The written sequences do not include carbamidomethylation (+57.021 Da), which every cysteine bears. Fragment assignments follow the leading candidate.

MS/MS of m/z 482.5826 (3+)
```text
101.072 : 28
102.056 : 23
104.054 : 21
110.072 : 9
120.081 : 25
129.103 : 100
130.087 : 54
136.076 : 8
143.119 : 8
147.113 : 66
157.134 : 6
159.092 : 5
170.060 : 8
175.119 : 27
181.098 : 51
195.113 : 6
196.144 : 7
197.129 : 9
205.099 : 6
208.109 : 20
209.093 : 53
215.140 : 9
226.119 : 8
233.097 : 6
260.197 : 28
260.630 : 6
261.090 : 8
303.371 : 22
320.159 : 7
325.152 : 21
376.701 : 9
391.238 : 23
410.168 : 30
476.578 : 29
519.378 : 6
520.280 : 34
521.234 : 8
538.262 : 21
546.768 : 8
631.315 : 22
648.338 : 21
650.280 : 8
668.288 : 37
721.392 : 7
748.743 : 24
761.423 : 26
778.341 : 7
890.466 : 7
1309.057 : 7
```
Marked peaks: 101.07 (a1), 102.06 (imm. E), 104.05 (imm. M), 129.10 (y1-H2O), 130.09 (y1-NH3), 147.11 (y1), 208.11 (b2-H2O), 209.09 (b2-NH3), 226.12 (b2), 233.10 (EM-CO internal), 260.20 (y2), 261.09 (EM internal), 391.24 (y3), 410.17 (b4-H2O), 476.58 (prec-H2O+++), 520.28 (y4), 538.26 (b5-H2O), 631.32 (y5-NH3), 648.34 (y5), 668.29 (b6-NH3), 761.42 (y6), 890.47 (y7)
Suggested sequence: QPSDKELQEMLK
Certainty: confident, 99%
Mods: none
Calculated monoisotopic mass: 1444.7232 Da
Mass error: +1.9 ppm
Share of listed intensity explained: 67%

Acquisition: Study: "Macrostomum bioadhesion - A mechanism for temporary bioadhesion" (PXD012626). Sample organism: Macrostomum lignano. Experimental condition: strain: DV1; material: tail tissue; extract: deglycosylated. Protein digestion was performed with trypsin. Note that the data were acquired on Q Exactive with HCD fragmentation.